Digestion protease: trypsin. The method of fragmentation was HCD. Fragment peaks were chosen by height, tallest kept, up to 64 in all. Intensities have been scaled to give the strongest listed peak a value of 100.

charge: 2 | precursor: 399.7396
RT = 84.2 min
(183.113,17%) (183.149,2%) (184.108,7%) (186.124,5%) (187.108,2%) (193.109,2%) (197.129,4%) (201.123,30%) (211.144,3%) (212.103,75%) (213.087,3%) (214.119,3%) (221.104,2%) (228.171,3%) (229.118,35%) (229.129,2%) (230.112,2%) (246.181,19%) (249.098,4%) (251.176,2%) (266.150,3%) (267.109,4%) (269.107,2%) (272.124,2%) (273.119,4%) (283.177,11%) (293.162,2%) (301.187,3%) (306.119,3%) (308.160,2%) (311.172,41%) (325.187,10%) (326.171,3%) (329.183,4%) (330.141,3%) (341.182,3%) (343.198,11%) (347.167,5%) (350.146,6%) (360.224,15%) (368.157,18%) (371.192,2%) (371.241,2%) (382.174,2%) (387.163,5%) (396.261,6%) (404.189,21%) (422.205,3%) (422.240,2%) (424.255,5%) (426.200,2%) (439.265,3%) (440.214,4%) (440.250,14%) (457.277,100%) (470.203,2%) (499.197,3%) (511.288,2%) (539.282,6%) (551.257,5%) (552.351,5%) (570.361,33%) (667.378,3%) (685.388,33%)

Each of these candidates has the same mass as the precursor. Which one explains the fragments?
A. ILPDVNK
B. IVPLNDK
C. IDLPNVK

Select C (IDLPNVK).

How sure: high
Annotation:
ion	m/z
int. LP-CO	183.15
int. PN-CO	184.11
int. NV-CO	186.12
a2+	201.12
int. LP	211.14
int. PN	212.10
int. NV	214.12
y2-H2O+	228.17
b2+	229.12
y2+	246.18
int. PNV	311.17
int. LPN	325.19
int. DLP	326.17
y6++	343.20
y3+	360.22
int. LPNV	424.26
y4-H2O+	439.27
int. DLPN	440.21
y4-NH3+	440.25
y4+	457.28
y5+	570.36
y6-H2O+	667.38
y6+	685.39
Probable second peptide in the scan: TEHMFFGGDR [z=3] - y3+ 347.17, b3+ 368.16, y4+ 404.19, b4+ 499.20, y5+ 551.26